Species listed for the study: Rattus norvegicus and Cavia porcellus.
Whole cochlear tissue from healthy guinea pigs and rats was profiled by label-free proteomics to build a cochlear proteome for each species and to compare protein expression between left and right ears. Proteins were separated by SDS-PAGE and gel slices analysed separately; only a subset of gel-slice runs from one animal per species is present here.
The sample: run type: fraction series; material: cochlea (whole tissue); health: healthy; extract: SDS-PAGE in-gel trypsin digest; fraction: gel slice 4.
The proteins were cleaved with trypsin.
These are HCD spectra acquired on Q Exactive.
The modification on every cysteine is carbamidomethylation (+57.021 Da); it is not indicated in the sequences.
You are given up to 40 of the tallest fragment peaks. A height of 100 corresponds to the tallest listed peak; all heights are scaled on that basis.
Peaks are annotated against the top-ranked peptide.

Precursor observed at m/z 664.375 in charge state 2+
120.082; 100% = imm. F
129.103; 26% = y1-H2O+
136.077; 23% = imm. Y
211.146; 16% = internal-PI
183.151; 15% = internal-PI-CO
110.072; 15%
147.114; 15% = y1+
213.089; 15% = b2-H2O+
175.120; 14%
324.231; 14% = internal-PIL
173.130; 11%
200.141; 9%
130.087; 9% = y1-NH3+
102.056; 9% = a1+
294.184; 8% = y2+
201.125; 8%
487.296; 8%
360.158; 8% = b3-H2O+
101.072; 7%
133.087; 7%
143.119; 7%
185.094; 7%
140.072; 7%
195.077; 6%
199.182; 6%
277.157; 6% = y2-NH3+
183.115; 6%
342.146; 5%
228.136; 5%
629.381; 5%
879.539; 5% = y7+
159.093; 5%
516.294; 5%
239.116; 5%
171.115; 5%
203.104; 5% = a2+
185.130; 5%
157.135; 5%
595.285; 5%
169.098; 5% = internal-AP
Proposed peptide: ETFAPILYVFK
Confidence: good
Other contenders: none found
Modifications: none
Molecular formula: C67H98N12O16
Share of listed intensity explained: 62%
Taxon: Rattus norvegicus
Precursor neutral mass: 1326.735 Da
Order not shown by the fragments: E1-A4, P5-V9